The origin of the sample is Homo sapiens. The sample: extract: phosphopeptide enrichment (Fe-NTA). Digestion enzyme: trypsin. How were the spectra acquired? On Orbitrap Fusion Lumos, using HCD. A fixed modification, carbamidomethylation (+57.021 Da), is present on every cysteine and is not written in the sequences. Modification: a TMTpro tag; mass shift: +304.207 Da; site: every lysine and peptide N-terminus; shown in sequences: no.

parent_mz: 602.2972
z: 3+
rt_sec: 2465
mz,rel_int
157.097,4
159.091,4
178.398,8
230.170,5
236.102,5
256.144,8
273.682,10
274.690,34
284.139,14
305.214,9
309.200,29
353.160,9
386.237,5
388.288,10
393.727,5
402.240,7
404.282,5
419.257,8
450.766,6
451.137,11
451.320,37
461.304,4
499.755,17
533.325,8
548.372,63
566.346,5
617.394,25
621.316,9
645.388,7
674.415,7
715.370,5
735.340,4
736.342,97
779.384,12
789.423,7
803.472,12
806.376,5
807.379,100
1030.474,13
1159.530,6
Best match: NSDDAPWS[Phospho]PK (99%)
PTMs: phosphorylation on S8
Calculated monoisotopic mass: 1803.8690 Da
Mass error: +0.4 ppm
Share of listed intensity explained: 80%
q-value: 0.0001
From protein: Histone lysine demethylase PHF8 (PHF8, Q9UPP1)
Organism: Homo sapiens
Order not fixed by the main ion series: S2-D3, P6-W7
Peak identities: W immonium (159.09), internal PW-CO (256.14), y2 2+ (274.69), internal PW (284.14), whole tag (305.21), y3-H3PO4 2+ (309.20), y4-H3PO4 2+ (402.24), b1 (419.26), y5-H3PO4 2+ (450.77), internal PWS[Phospho] (451.14), y1 (451.32), y5 2+ (499.76), y2 (548.37), y3-H3PO4 (617.39), b3 (621.32), y3 (715.37), b4 (736.34), a5 (779.38), y4-H3PO4 (803.47), b5 (807.38), b8-H3PO4 (1159.53)